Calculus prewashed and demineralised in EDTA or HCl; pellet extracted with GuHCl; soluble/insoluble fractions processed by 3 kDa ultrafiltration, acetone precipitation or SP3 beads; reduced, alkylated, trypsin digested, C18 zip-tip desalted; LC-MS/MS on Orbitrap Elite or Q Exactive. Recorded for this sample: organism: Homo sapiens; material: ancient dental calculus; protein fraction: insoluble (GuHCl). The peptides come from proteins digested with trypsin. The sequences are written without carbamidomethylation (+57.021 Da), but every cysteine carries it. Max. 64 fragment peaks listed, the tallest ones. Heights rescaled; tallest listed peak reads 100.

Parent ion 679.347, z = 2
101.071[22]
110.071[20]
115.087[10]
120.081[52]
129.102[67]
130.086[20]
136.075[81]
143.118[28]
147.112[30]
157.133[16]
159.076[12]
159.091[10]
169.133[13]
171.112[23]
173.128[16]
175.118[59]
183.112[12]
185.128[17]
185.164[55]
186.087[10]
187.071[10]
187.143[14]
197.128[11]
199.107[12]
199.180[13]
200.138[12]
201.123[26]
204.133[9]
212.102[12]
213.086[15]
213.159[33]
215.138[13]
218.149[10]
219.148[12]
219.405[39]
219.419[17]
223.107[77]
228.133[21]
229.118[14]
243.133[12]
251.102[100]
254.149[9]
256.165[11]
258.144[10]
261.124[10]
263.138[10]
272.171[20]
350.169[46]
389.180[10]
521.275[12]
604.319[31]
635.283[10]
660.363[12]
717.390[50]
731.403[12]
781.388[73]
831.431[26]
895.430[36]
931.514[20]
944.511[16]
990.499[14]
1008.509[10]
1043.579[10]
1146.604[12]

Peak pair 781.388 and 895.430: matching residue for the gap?
Taking the difference yields 114.042, in agreement with asparagine (N), residue mass 114.043.

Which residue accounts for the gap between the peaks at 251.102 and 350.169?
The residue matching the gap of 99.067 is valine (V), residue mass 99.068.

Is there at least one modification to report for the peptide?
Yes, modified as follows: oxidation on M9.

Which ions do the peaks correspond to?
251.102: b2; 136.075: imm Y; 223.107: a2; 781.388: y6; 129.102: y1-H2O; 717.390: y6-CH4SO; 350.169: b3; 895.430: y7; 147.112: y1; 831.431: y7-CH4SO; 101.071: imm Q; 130.086: y1-NH3; 944.511: y8-CH4SO; 521.275: y4; 1008.509: y8; 389.180: PYQ internal; 1043.579: y9-CH4SO; 635.283: PYQM(ox)V internal

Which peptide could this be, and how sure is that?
{"SYVLNPYQM(ox)VK": "near certain, 99%"}

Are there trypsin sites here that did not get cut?
The peptide contains none.